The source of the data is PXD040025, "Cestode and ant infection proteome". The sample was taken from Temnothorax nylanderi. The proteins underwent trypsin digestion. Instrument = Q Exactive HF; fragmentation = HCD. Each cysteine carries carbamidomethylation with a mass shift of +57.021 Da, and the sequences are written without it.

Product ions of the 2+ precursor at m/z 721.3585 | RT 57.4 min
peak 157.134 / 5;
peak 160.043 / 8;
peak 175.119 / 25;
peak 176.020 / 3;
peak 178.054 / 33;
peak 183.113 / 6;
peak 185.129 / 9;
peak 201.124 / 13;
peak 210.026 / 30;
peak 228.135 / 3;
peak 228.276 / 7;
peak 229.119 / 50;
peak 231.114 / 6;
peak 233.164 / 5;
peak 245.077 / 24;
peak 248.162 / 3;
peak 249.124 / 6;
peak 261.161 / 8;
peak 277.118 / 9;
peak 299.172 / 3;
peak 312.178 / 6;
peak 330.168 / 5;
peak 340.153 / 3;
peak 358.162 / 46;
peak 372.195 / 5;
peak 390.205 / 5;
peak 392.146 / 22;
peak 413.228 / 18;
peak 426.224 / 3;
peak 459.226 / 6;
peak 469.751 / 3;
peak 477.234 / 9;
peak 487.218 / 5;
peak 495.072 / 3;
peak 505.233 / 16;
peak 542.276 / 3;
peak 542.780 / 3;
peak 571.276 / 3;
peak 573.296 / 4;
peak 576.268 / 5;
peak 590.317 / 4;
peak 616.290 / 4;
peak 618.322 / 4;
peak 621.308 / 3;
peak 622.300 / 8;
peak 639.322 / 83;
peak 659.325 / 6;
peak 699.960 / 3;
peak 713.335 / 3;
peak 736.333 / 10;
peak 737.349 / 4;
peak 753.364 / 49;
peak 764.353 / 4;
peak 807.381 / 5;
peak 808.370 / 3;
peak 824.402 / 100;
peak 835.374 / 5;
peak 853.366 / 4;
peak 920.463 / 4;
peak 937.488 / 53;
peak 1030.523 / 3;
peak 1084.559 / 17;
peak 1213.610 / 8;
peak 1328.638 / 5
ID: LDEFLANPETHR
Reliability: firm, 99%
Lower-ranked matches: none in contention
Elemental formula: C63H96N18O21
Precursor error: +1.9 ppm
Share of listed intensity explained: 80%
Cleavages seen: 11 of 11
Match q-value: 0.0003
Neutral mass: 1440.702 Da
Peak annotations: 157.134 (int(LA-CO)); 175.119 (y1); 185.129 (int(LA)); 201.124 (a2); 229.119 (b2); 233.164 (int(FL-CO)); 245.077 (int(DE)); 249.124 (int(EF-CO)); 261.161 (int(FL)); 277.118 (int(EF)); 299.172 (int(LAN)); 312.178 (y2); 330.168 (a3); 340.153 (b3-H2O); 358.162 (b3); 372.195 (int(EFL-H2O)); 390.205 (int(EFL)); 392.146 (int(DEF)); 413.228 (y3); 477.234 (a4); 487.218 (b4-H2O); 505.233 (b4); 542.276 (y4); 542.780 (y9 2+); 590.317 (a5); 618.322 (b5); 621.308 (y5-H2O); 622.300 (y5-NH3); 639.322 (y5); 736.333 (y6-NH3); 753.364 (y6); 807.381 (y7-NH3); 824.402 (y7); 920.463 (y8-NH3); 937.488 (y8); 1084.559 (y9); 1213.610 (y10); 1328.638 (y11)